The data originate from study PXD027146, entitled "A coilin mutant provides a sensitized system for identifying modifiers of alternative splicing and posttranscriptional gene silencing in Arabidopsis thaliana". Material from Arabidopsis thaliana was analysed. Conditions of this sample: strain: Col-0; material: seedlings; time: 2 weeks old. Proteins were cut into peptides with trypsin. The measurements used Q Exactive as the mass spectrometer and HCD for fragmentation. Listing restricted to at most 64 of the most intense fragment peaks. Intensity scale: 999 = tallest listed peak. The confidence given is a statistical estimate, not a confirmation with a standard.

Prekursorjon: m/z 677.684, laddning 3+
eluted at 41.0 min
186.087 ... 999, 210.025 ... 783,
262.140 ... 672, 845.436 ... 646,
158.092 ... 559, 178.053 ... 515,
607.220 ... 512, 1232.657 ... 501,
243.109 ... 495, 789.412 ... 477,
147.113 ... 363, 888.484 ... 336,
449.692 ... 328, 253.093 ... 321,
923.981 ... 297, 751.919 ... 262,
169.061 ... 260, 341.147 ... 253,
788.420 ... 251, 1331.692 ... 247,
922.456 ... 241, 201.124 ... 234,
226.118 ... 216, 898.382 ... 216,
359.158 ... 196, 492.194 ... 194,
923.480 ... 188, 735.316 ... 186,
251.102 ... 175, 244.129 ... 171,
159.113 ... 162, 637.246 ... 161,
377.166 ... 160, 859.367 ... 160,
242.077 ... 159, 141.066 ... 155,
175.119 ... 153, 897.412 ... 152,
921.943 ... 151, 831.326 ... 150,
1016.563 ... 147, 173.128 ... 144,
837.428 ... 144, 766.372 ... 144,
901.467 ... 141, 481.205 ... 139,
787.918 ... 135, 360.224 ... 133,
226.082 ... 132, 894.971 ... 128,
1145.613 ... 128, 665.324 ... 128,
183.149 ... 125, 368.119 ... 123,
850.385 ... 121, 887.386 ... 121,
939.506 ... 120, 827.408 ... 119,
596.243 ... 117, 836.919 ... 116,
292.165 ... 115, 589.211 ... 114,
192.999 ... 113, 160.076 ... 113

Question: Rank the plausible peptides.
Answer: NAGVN[Deamidated]GSVVSEKVLSNDNVK (fairly confident, 90%)

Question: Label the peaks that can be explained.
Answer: 147.113: y1, 360.224: y3, 789.412: y7, 888.484: y8, 1016.563: y9, 1145.613: y10, 1232.657: y11, 787.918: y15^2, 845.436: y16^2, 894.971: y17^2, 923.480: y18^2, 186.087: b2, 243.109: b3, 836.919: y16-17^2, 169.061: b2-17, 226.082: b3-17, 827.408: b17-18^2, 158.092: a2, 226.118: internal GSV-18, 244.129: internal GSV, 359.158: internal VN[Deamidated]GS, 788.420: y15^2+i, 837.428: y16-17^2+i, 923.981: y18^2+i

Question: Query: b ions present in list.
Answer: b2 and b3.

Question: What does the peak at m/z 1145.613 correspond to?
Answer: m/z 1145.613 corresponds to y10, i.e. the last 10 residues (EKVLSNDNVK), charge 1+.

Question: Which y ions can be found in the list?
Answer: y1, y3, y7, y8, y9, y10, y11, y15, y16, y17 and y18.